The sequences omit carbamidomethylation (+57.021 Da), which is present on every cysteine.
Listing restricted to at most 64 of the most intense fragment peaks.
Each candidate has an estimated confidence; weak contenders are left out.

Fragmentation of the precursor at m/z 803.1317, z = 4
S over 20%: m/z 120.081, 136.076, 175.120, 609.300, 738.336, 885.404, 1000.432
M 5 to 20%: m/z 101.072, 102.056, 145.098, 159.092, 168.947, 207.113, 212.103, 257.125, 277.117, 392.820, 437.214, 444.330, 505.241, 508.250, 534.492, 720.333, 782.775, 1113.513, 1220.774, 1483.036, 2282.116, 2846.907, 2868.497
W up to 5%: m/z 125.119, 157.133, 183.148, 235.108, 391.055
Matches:
  ATFGQATYLIQTALNDGSDELDFETAFDR | 90%
Chemical formula: C141H209N35O51 | Theoretical neutral mass: 3208.4837 Da | Mass error: +4.4 ppm | Explained intensity: 77% | Cleavages seen: 9 of 28 | Protein match: Uncharacterized protein (HMPREF9195_02278, A0AA87TE09) | Stretches of unproven order: A1-Q5, A6-E20, F27-D28
Annotated peaks: 101.072: imm. Q | 102.056: imm. E | 120.081: imm. F | 136.076: imm. Y | 145.098: a2 | 175.120: y1 | 257.125: int GQA | 277.117: int FE | 437.214: y3 | 505.241: b5 | 508.250: y4 | 609.300: y5 | 720.333: y6-H2O | 738.336: y6 | 885.404: y7 | 1000.432: y8 | 1113.513: y9

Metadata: The sample: material: cell pellet. Digestion was done with trypsin. The instrument used was Q Exactive.